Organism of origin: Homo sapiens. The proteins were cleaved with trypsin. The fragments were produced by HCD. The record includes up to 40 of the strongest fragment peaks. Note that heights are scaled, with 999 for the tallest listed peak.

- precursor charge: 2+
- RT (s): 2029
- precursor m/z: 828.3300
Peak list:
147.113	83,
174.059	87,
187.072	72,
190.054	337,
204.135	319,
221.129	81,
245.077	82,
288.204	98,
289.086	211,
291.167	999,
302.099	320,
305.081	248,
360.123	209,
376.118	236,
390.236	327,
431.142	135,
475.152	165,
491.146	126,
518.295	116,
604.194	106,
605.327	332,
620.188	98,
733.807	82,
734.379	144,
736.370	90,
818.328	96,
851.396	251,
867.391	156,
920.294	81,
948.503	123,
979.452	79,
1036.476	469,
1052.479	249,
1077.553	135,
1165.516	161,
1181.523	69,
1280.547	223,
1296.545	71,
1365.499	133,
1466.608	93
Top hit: [+42.0106]-M[+15.9949]DADEGQDMSQVSGK
Estimated probability: 99%
Backbone bonds with an ion: 14 of 14
Organism: Homo sapiens
Neutral mass: 1654.645 Da
Ions assigned:
147.113	y1
204.135	y2
291.167	y3
390.236	y4
518.295	y5
605.327	y6
736.370	y7
851.396	y8
979.452	y9
1036.476	y10
1165.516	y11
1280.547	y12
1466.608	y14
733.807	y14 2+
190.054	b1
305.081	b2
376.118	b3
491.146	b4
620.188	b5
920.294	b8
1365.499	b12
187.072	internal-DA
245.077	internal-DE
302.099	internal-DAD
431.142	internal-DADE